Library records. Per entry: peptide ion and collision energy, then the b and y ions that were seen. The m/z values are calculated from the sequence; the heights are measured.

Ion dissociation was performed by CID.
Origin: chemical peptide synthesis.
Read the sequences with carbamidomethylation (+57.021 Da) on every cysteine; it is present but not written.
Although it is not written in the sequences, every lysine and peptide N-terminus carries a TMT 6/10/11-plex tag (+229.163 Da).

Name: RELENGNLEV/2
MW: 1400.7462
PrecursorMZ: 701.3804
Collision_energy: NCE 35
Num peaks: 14
386.27 3 b1
436.25 1 b5(2+)
464.76 3 b6(2+)
515.31 3 b2
521.78 18 b7(2+)
578.32 27 b8(2+)
628.40 11 b3
642.84 100 b9(2+)
645.32 3 y6
757.44 7 b4
871.48 1 b5
928.50 1 b6
1042.55 5 b7
1155.63 4 b8

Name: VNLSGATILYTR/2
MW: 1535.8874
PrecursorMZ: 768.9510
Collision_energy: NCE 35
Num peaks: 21
276.17 2 y2
329.24 35 b1
419.25 3 y7(2+)
439.23 8 y3
443.28 52 b2
552.31 12 y4
556.37 32 b3
643.40 29 b4
665.40 8 y5
700.42 19 b5
771.46 13 b6
837.48 9 y7
872.50 38 b7
894.50 39 y8
981.54 79 y9
985.59 38 b8
1094.62 30 y10
1098.67 46 b9
1208.66 100 y11
1261.74 15 b10
1362.78 14 b11

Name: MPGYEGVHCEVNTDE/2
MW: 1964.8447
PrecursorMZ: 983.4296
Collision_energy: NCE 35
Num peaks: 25
361.21 9 b1
515.28 1 b3
550.77 7 b8(2+)
577.25 1 y5
630.79 10 b9(2+)
678.35 4 b4
695.31 38 b10(2+)
706.29 1 y6
744.84 40 b11(2+)
801.87 41 b12(2+)
803.33 2 y14(2+)
807.39 13 b5
852.39 11 b13(2+)
864.41 8 b6
866.32 6 y7
909.90 100 b14(2+)
963.48 28 b7
1003.38 12 y8
1100.54 25 b8
1102.45 3 y9
1159.47 6 y10
1260.57 4 b9
1389.61 5 b10
1488.68 5 b11
1605.65 12 y14

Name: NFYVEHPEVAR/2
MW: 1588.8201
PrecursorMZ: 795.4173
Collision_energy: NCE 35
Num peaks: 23
344.21 20 b1
345.22 16 y3
474.27 3 y4
491.28 24 b2
510.26 8 b6(2+)
550.28 3 y9(2+)
558.79 5 b7(2+)
571.32 34 y5
623.81 22 y10(2+)
654.34 28 b3
672.84 19 b9(2+)
708.38 100 y6
753.41 33 b4
837.42 23 y7
882.46 74 b5
936.49 24 y8
1019.51 39 b6
1099.55 32 y9
1116.57 3 b7
1245.61 9 b8
1246.62 22 y10
1344.68 4 b9
1415.72 8 b10